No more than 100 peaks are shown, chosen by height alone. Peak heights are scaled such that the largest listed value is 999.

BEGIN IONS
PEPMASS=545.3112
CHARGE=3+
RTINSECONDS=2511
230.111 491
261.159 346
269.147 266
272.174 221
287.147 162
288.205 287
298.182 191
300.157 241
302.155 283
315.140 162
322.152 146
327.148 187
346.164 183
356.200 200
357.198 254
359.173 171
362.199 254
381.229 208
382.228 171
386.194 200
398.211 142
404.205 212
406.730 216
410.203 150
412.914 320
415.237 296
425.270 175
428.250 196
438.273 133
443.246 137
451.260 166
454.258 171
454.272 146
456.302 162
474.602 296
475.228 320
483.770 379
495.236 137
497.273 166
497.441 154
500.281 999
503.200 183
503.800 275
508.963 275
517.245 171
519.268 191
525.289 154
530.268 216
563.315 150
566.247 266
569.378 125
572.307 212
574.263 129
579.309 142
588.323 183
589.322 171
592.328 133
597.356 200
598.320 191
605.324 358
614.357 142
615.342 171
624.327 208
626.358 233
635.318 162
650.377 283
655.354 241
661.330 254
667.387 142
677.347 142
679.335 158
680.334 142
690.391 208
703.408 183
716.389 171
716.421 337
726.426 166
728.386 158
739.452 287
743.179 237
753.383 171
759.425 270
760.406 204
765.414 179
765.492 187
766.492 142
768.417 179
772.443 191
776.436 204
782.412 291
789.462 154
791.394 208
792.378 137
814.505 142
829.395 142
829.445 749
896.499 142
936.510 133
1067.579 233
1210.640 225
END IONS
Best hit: LTPLSGVALDAVVGHGK
Confidence: probable
Modified residues: none
Molecular formula: C73H124N20O22
Calculated monoisotopic mass: 1632.9199 Da
Intensity explained: 10%
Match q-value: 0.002
Protein match: NAD(FAD)-utilizing dehydrogenase (CCNA_01545, A0A0H3C7P9)
Residues: 204-220
Organism: Caulobacter vibrioides
Order taken from the database: L1-L4, S5-V7, A8-L9, A11-V12, G14-K17
Fragment matches:
  398.21 y4
  425.27 b4
  483.77 y10^2+
  497.27 y5
  579.31 y6-NH3
  605.32 y13^2+
  650.38 b7-H2O
  667.39 y7
  782.41 y8

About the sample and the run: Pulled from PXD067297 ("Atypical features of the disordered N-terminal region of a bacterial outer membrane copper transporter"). Organism of origin: Caulobacter vibrioides NA1000. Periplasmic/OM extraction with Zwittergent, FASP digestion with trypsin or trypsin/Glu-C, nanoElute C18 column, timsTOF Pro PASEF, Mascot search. Experimental condition: strain: NA1000; medium: PYE. Enzymatic digestion was performed using trypsin. Measurements were performed with timsTOF Pro as the instrument.